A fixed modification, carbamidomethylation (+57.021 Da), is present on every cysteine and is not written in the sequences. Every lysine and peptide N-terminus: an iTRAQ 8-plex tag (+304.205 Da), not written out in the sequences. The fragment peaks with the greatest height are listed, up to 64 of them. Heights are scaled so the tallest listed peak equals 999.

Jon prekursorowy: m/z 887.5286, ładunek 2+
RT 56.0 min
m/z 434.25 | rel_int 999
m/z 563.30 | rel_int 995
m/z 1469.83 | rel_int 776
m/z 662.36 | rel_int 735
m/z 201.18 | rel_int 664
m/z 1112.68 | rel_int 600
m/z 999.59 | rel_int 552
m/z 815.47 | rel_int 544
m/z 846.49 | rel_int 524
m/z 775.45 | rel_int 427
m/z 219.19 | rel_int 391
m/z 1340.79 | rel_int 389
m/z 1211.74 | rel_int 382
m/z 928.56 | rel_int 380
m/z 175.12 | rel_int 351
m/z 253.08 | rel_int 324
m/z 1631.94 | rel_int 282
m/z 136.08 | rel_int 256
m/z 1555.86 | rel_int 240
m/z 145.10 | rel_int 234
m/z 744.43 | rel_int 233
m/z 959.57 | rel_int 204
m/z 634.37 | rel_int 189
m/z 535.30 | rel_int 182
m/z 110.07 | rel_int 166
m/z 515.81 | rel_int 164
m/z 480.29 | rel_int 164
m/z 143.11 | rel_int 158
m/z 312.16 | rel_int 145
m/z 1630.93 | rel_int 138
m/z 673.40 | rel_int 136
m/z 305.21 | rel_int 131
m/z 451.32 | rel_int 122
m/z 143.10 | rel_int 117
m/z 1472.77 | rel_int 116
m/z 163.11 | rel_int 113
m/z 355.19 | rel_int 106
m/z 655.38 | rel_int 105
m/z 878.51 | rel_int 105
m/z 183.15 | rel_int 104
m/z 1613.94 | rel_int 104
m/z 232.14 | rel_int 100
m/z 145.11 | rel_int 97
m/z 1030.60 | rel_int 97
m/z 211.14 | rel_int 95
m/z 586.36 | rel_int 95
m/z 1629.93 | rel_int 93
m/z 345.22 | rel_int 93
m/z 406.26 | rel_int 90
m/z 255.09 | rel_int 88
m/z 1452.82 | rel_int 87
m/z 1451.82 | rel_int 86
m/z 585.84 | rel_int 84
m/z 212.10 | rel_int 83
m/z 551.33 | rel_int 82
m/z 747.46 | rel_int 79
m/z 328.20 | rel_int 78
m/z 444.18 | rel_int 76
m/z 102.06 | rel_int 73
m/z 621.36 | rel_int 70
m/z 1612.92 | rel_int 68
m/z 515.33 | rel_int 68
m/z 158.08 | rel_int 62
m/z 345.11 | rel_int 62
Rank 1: EEVLAIAASAAVLGR
Reliability: 0.90
PTMs: only the fixed ones
Error: +7.0 ppm
Bonds covered: 12 of 14
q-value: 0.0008
From protein: Ig-like domain-containing protein (C7M84_009012, A0A3R7P174)
Position in protein: 1127-1141
Labelled peaks: 175.12 is y1, 232.14 is y2, 345.22 is y3, 515.33 is y5, 673.40 is y7, 744.43 is y8, 815.47 is y9, 928.56 is y10, 999.59 is y11, 1112.68 is y12, 1211.74 is y13, 1340.79 is y14, 434.25 is b1, 563.30 is b2, 662.36 is b3, 775.45 is b4, 846.49 is b5, 959.57 is b6, 1030.60 is b7, 328.20 is y3-NH3, 655.38 is y7-H2O, 406.26 is a1, 535.30 is a2, 634.37 is a3, 747.46 is a4, 878.51 is prec-H2O++, 102.06 is immonium E, 305.21 is cleaved tag

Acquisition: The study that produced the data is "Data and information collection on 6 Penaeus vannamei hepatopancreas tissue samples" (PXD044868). The sample comes from Penaeus vannamei. Experimental condition: material: hepatopancreas; treatment: white spot syndrome virus infection; time: 12 h post infection. The digesting enzyme was trypsin. Run on Q Exactive HF.